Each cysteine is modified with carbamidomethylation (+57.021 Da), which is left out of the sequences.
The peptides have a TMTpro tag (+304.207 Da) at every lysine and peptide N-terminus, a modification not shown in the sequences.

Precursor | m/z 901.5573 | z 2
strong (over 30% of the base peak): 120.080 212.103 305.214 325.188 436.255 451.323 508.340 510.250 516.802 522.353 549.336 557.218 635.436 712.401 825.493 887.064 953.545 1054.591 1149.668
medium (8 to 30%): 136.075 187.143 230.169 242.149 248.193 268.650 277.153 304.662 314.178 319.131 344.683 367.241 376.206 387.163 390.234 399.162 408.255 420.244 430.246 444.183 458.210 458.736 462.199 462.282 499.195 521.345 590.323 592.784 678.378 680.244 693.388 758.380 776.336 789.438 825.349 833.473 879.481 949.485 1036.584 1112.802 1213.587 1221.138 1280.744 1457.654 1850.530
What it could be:
1. MIYLQTLLAK (firm)
PTMs: only the fixed ones
Elemental formula: C72[13C]14H146N14[15N]4O20S
Calculated monoisotopic mass: 1801.1033 Da
Matched intensity: 39%
Bonds covered: 9 of 9
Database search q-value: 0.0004
Source protein: Breakpoint cluster region protein (BCR, P11274)
Residues: 56-65
Species: Homo sapiens
Order taken from the database: none
Explained peaks: 451.323 = y1 | 522.353 = y2 | 635.436 = y3 | 436.255 = b1 | 549.336 = b2 | 712.401 = b3 | 825.493 = b4 | 953.545 = b5 | 1054.591 = b6 | 1280.744 = b8 | 1036.584 = b6-H2O | 1149.668 = b7-H2O | 408.255 = a1 | 521.345 = a2 | 136.075 = imm. Y | 305.214 = intact tag

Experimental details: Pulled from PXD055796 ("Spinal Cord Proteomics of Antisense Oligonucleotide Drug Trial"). The biological material was derived from Homo sapiens. The sample: run type: fraction series; material: spinal cord tissue; extract: high-pH reversed-phase peptide fraction; fraction: 62. The proteins had been digested by trypsin. The instrument in this experiment was Orbitrap Astral; ions were fragmented by HCD.